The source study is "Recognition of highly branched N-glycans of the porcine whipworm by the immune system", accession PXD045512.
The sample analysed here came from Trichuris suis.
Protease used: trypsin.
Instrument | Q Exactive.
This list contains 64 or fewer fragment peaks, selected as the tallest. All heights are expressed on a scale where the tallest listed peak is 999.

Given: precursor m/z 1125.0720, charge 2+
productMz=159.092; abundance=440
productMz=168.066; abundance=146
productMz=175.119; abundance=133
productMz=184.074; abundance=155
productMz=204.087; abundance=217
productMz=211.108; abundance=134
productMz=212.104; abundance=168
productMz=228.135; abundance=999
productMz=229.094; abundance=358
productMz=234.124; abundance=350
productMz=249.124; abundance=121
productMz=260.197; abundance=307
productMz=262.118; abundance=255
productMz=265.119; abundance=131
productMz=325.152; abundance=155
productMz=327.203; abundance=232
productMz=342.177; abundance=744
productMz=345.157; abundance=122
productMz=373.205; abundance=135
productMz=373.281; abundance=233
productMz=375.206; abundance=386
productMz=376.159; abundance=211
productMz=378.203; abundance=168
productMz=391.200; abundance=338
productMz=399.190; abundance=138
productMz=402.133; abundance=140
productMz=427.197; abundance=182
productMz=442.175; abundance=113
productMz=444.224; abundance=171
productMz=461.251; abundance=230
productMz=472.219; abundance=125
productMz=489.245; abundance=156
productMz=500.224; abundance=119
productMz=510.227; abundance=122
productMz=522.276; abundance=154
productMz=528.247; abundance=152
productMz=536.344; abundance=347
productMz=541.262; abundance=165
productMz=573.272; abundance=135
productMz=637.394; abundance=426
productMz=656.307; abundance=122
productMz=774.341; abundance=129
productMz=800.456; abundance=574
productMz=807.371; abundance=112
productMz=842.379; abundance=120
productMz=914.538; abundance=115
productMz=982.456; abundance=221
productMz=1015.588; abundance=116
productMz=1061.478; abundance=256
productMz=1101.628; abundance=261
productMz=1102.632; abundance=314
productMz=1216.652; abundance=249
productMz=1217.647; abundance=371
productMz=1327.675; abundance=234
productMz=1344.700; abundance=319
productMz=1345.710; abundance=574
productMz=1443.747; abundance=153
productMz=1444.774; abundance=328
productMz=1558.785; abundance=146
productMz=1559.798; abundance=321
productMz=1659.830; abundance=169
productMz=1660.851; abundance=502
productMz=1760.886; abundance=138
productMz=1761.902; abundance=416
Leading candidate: LNNFTTDVQDSTIYTYLLK
How sure: confident, 99%
PTMs: none; Theoretical neutral mass: 2248.1263 Da; Error: +1.4 ppm; Explained intensity: 47%; Bonds covered: 14 of 18; Observed mass: 2248.129 Da; Order not shown by the fragments: L1-N2, S11-I13, L18-K19
Fragment assignments: y2 = 260.197 | y3 = 373.281 | y4 = 536.344 | y5 = 637.394 | y6 = 800.456 | y9 = 1101.628 | y10 = 1216.652 | y11 = 1344.700 | y12 = 1443.747 | y13 = 1558.785 | y14 = 1659.830 | y15 = 1760.886 | b2 = 228.135 | b3 = 342.177 | b4 = 489.245 | y11-NH3 = 1327.675 | b2-NH3 = 211.108 | b3-NH3 = 325.152 | b4-NH3 = 472.219 | b5-NH3 = 573.272 | a4 = 461.251 | int(NNF) = 376.159 | int(TIY) = 378.203 | int(IYTY) = 541.262 | y9 13C = 1102.632 | y10 13C = 1217.647